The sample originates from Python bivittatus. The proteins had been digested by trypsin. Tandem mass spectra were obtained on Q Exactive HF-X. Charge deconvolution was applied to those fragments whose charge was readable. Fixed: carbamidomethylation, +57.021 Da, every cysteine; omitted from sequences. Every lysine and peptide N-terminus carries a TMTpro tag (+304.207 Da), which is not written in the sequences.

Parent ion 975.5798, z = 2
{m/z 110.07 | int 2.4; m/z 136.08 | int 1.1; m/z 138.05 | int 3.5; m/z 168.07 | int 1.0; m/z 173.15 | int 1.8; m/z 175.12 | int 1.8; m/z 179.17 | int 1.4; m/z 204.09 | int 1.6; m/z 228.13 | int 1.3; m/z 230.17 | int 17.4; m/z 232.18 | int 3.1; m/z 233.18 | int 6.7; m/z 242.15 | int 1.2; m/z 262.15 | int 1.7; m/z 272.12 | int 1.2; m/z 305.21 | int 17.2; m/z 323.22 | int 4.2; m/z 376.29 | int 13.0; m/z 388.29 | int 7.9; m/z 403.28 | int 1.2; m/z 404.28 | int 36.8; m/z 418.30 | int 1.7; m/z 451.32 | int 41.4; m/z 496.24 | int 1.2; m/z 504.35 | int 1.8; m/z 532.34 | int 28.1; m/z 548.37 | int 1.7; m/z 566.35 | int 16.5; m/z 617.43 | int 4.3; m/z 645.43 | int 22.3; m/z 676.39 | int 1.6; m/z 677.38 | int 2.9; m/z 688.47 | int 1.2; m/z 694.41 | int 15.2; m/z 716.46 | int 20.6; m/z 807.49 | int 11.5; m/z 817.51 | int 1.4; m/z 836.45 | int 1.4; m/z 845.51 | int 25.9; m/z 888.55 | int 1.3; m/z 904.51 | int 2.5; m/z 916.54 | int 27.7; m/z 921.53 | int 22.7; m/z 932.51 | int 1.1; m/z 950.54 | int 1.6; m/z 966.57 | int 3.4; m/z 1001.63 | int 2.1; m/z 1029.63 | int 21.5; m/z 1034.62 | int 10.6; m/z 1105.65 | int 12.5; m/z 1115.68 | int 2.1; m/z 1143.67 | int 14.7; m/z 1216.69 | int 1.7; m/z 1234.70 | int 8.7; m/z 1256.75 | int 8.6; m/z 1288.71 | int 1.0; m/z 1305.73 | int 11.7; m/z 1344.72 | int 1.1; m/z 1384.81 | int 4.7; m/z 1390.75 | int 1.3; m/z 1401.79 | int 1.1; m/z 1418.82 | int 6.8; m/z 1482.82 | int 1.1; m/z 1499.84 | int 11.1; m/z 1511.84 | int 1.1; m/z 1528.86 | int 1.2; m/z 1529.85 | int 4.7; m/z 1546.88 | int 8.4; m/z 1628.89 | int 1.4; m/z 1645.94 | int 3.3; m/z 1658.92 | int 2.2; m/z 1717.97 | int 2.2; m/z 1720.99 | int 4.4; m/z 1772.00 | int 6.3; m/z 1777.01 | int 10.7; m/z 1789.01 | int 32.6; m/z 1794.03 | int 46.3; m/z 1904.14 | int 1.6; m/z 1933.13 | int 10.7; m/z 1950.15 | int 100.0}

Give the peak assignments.
451.32 -> y1 +K | 566.35 -> y2 +D | 694.41 -> y3 +Q | 807.49 -> y4 +L | 921.53 -> y5 +N | 1034.62 -> y6 +I | 1105.65 -> y7 +A | 1234.70 -> y8 +E | 1305.73 -> y9 +A | 1418.82 -> y10 +L | 1546.88 -> y11 +Q | 404.28 -> b1 +V | 532.34 -> b2 +Q | 645.43 -> b3 +L | 716.46 -> b4 +A | 845.51 -> b5 +E | 916.54 -> b6 +A | 1029.63 -> b7 +I | 1143.67 -> b8 +N | 1256.75 -> b9 +L | 1384.81 -> b10 +Q | 1499.84 -> b11 +D | 676.39 -> y3-H2O | 677.38 -> y3-NH3 | 904.51 -> y5-NH3 | 1216.69 -> y8-H2O | 1288.71 -> y9-NH3 | 1401.79 -> y10-NH3 | 1528.86 -> y11-H2O | 1529.85 -> y11-NH3 | 1482.82 -> b11-NH3 | 376.29 -> a1 | 504.35 -> a2 | 617.43 -> a3 | 688.47 -> a4 | 817.51 -> a5 | 888.55 -> a6 | 1001.63 -> a7 | 1115.68 -> a8 | 966.57 -> p-H2O^2+ | 1950.15 -> p | 228.13 -> int(IN) | 242.15 -> int(QL) | 272.12 -> int(AEA) | 305.21 -> cleaved tag

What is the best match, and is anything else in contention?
{"VQLAEAINLQDK": "99%"}